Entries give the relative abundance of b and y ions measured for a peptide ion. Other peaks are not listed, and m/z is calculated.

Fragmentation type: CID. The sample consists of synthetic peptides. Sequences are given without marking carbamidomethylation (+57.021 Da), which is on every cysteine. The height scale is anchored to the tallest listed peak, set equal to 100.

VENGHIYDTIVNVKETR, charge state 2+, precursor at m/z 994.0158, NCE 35
343.161 1 b3
400.183 2 b4
405.209 4 y3
479.788 1 y8++
530.311 1 y9++
533.304 15 y4
537.242 25 b5
587.825 2 y10++
632.373 12 y5
650.326 42 b6
725.899 3 y12++
727.867 1 b13++
746.416 31 y6
794.428 15 y13++
813.389 19 b7
822.939 15 y14++
845.484 33 y7
856.436 1 b15++
879.960 40 y15++
906.960 2 b16++
928.416 44 b8
944.482 6 y16++
958.568 21 y8
1029.464 5 b9
1059.616 64 y9
1142.548 13 b10
1174.643 32 y10
1241.616 15 b11
1337.706 100 y11
1355.659 5 b12
1450.790 32 y12
1454.727 14 b13
1582.822 3 b14
1587.849 1 y13
1711.865 3 b15
1812.913 2 b16

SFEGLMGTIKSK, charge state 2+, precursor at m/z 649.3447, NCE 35
234.145 11 y2
235.108 17 b2
362.240 12 y3
364.150 6 b3
382.720 2 y7++
421.172 8 b4
467.773 15 y9++
475.324 10 y4
532.776 60 b10++
534.256 16 b5
576.372 12 y5
605.829 15 y11++
633.393 83 y6
665.296 5 b6
722.318 2 b7
764.433 100 y7
823.365 4 b8
877.518 16 y8
934.539 72 y9
936.450 7 b9
1063.582 37 y10
1064.544 23 b10
1151.577 10 b11

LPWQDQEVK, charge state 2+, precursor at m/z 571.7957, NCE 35
211.144 3 b2
246.181 9 y2
397.223 3 b3
466.727 15 y7++
503.282 9 y4
515.254 100 y8++
525.282 2 b4
618.309 9 y5
640.309 9 b5
746.368 11 y6
768.367 1 b6
897.410 15 b7
932.447 22 y7
996.479 5 b8
1029.500 3 y8

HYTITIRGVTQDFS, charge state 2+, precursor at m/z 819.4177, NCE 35
301.130 55 b2
402.177 6 b3
515.261 11 b4
521.296 2 b9++
562.291 2 y10++
571.819 6 b10++
597.251 9 y5
616.309 4 b5
618.833 4 y11++
669.357 6 y12++
693.362 13 b12++
696.320 4 y6
729.393 4 b6
750.888 64 y13++
753.341 4 y7
766.896 9 b13++
942.516 2 b8
1041.584 28 b9
1123.574 32 y10
1236.658 21 y11
1337.706 100 y12
1500.769 21 y13

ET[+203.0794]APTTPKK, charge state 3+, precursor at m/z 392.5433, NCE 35
138.108 100 y2++
186.634 14 y3++
336.208 2 y6++
372.261 2 y3
473.308 32 y4
523.790 2 y8++
574.356 2 y5
742.446 1 y7

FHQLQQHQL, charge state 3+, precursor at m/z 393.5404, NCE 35
132.102 2 y1
260.160 2 y2
263.143 10 y4++
263.642 2 b4++
285.135 8 b2
327.172 100 y5++
383.714 11 y6++
413.193 8 b3
447.743 6 y7++
460.230 7 b7++
516.273 9 y8++
524.260 56 b8++
525.278 86 y4
526.277 38 b4
653.337 6 y5
654.336 4 b5

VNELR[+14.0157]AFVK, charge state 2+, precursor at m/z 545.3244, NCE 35
214.119 7 b2
246.181 12 y2
317.705 2 y5++
343.161 7 b3
374.247 8 y6++
393.250 4 y3
422.737 6 b7++
438.769 14 y7++
456.245 2 b4
464.287 6 y4
472.272 3 b8++
495.790 41 y8++
626.362 8 b5
634.404 10 y5
697.399 7 b6
747.488 23 y6
844.468 49 b7
876.530 18 y7
943.536 100 b8
990.573 4 y8

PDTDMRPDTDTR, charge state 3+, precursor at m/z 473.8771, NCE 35
175.119 2 y1
213.087 9 b2
276.167 80 y2
314.135 3 b3
358.655 3 b6++
429.162 40 b4
430.715 3 y7++
464.695 12 b8++
492.241 4 y4
496.235 100 y8++
553.748 4 y9++
572.732 70 b10++
604.272 24 y10++
661.786 40 y11++
704.321 2 y6
716.303 19 b6

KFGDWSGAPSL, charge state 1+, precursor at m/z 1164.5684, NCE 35
448.219 3 b4
634.298 5 b5
717.357 9 y7
721.330 12 b6
778.352 6 b7
832.384 4 y8
849.389 100 b8
946.442 3 b9
1033.474 11 b10
1036.473 3 y10

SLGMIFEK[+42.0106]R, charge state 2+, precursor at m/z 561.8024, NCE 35
175.119 1 y1
201.123 9 b2
258.145 12 b3
345.224 11 y2
367.713 3 y5++
389.185 20 b4
433.234 2 y6++
461.744 22 y7++
474.267 26 y3
474.747 5 b8++
502.269 39 b5
518.286 4 y8++
621.336 100 y4
649.338 6 b6
734.420 55 y5
778.380 4 b7
865.460 5 y6
922.482 46 y7
948.486 4 b8

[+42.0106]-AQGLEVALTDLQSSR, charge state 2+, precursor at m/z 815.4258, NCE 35
242.114 2 b2
262.151 7 y2
299.135 17 b3
349.183 34 y3
412.219 23 b4
460.246 4 y8++
477.242 28 y4
541.262 38 b5
590.326 24 y5
640.330 67 b6
694.873 1 y13++
705.353 100 y6
711.367 79 b7
758.902 9 y14++
806.400 72 y7
824.451 27 b8
919.484 50 y8
925.499 69 b9
990.521 42 y9
1040.526 11 b10
1089.590 13 y10
1153.610 44 b11
1218.632 7 y11
1281.668 8 b12
1368.701 14 b13
1455.733 3 b14